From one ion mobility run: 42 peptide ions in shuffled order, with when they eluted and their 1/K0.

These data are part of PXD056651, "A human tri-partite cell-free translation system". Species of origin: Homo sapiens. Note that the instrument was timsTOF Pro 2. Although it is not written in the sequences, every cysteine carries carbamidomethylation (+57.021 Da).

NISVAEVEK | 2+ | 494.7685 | 36.2 min | 0.845
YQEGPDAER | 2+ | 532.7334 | 13.0 min | 0.839
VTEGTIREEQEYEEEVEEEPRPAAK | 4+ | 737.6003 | 49.2 min | 0.948
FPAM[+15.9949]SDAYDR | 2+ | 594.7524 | 31.2 min | 0.893
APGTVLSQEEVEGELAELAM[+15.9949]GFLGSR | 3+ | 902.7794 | 105.3 min | 1.113
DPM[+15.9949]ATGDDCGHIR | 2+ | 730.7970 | 14.9 min | 0.988
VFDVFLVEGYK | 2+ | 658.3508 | 93.5 min | 0.968
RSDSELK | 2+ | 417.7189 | 7.0 min | 0.773
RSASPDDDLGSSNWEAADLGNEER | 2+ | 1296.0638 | 58.0 min | 1.270
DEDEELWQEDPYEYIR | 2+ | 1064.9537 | 90.3 min | 1.169
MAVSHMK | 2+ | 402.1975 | 10.3 min | 0.763
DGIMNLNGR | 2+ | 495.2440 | 46.6 min | 0.797
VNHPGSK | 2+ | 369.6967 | 1.6 min | 0.701
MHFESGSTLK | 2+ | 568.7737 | 26.0 min | 0.882
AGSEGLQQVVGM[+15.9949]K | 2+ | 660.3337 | 39.7 min | 0.924
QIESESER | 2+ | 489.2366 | 9.4 min | 0.791
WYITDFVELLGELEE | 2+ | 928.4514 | 107.3 min | 1.111
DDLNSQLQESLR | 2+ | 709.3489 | 58.6 min | 0.973
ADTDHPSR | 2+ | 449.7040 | 5.1 min | 0.761
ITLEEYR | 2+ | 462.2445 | 40.9 min | 0.793
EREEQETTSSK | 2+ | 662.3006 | 6.4 min | 0.888
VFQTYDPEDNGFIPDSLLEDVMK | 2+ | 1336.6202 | 104.8 min | 1.370
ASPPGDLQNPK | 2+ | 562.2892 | 23.0 min | 0.855
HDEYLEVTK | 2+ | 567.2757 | 28.7 min | 0.870
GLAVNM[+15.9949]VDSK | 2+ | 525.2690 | 28.4 min | 0.834
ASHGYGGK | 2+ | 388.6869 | 1.5 min | 0.721
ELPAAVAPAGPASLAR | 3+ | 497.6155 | 68.0 min | 0.863
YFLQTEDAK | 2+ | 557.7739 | 41.9 min | 0.879
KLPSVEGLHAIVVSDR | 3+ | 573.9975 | 63.6 min | 0.892
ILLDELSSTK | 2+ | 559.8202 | 65.0 min | 0.905
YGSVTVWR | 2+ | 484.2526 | 47.6 min | 0.802
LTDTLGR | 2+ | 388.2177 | 23.1 min | 0.735
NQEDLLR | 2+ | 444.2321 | 28.4 min | 0.784
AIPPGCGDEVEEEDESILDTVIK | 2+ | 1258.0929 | 96.9 min | 1.260
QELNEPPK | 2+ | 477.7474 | 16.9 min | 0.818
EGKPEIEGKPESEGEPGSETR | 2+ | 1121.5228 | 19.4 min | 1.156
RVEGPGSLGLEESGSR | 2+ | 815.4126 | 38.2 min | 1.019
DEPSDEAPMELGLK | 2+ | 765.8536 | 67.8 min | 0.995
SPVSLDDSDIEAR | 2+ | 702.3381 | 50.3 min | 0.997
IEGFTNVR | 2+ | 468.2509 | 38.9 min | 0.821
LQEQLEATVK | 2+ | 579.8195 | 38.2 min | 0.886
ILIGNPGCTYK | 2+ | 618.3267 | 49.8 min | 0.934